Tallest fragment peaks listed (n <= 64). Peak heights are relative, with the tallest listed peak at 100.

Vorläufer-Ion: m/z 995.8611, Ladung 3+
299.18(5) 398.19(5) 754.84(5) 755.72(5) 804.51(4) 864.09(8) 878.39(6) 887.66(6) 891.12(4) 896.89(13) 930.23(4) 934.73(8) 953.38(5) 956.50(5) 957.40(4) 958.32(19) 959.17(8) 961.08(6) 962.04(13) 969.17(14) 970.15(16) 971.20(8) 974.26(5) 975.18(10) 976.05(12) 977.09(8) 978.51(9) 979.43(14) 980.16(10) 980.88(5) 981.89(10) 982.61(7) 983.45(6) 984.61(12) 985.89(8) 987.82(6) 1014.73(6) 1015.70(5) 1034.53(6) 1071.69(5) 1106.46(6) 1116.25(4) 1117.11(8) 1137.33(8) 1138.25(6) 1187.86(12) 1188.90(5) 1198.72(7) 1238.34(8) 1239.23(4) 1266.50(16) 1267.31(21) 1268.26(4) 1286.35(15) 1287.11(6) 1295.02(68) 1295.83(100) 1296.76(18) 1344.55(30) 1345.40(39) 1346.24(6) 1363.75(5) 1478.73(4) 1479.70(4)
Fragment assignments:
299.18  b3
398.19  b4
754.84  y13++
896.89  y25+++
958.32  y17++ or b10
974.26  b19++
1014.73  y18++
1071.69  b11
1266.50  y23++
1295.02  y24++
1344.55  y25++
Top hit: (+43.01)-AALVGGTTMIIGHVLPDKETSLVEAYEK
Confidence: 35%

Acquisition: Origin (species): Mus musculus. Proteins were cut into peptides with trypsin. Precursors were fragmented using CID; instrument: Orbitrap Fusion ETD. Fragment masses are of low resolution, good to about 0.5 m/z.